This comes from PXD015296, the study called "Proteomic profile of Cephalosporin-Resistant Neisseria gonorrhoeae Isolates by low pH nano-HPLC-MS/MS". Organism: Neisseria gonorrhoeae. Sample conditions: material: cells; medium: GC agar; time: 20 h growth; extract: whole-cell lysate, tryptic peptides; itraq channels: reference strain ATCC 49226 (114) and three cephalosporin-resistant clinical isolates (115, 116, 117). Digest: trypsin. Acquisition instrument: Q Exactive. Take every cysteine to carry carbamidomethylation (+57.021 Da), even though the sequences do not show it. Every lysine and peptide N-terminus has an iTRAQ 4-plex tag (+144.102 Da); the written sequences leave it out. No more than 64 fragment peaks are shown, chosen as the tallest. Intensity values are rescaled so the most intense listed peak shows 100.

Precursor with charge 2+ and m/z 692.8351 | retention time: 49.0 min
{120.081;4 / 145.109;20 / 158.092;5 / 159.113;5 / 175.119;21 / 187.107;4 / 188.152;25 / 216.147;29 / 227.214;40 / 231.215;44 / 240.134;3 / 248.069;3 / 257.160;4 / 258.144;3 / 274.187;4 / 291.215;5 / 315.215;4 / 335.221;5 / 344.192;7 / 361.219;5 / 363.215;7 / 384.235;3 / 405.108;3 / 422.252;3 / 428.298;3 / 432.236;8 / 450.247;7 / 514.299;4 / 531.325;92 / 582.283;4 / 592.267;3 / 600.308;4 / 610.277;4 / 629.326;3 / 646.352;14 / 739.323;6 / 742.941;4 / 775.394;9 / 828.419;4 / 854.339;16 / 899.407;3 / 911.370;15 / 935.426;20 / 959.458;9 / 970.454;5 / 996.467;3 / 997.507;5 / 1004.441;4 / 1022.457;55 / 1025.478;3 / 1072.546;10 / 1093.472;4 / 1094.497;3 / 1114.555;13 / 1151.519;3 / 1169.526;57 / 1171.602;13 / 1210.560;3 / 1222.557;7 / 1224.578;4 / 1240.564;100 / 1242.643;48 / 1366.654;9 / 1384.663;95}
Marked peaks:
mz,ion
175.119,y1
274.187,y2
361.219,y3
531.325,y5
646.352,y6
775.394,y7
935.426,y8
1022.457,y9
1169.526,y10
216.147,b1
363.215,b2
450.247,b3
610.277,b4
739.323,b5
854.339,b6
911.370,b7
1210.560,b10
158.092,y1-NH3
257.160,y2-NH3
344.192,y3-NH3
514.299,y5-NH3
629.326,y6-NH3
1004.441,y9-H2O
1151.519,y10-H2O
432.236,b3-H2O
592.267,b4-H2O
1093.472,b9-H2O
188.152,a1
335.221,a2
422.252,a3
582.283,a4
1384.663,precursor
159.113,internal SV-CO
187.107,internal SV
240.134,internal GLS-H2O
248.069,internal SC
258.144,internal GLS
405.108,internal CEN[+0.9840]
120.081,immonium F
145.109,cleaved tag
Potential peptides:
#1 AFSCEN[+0.9840]GLSVR 0.99
Formula: C55[13C]3H93N16[15N]O20S; Cleavages seen: 10 of 10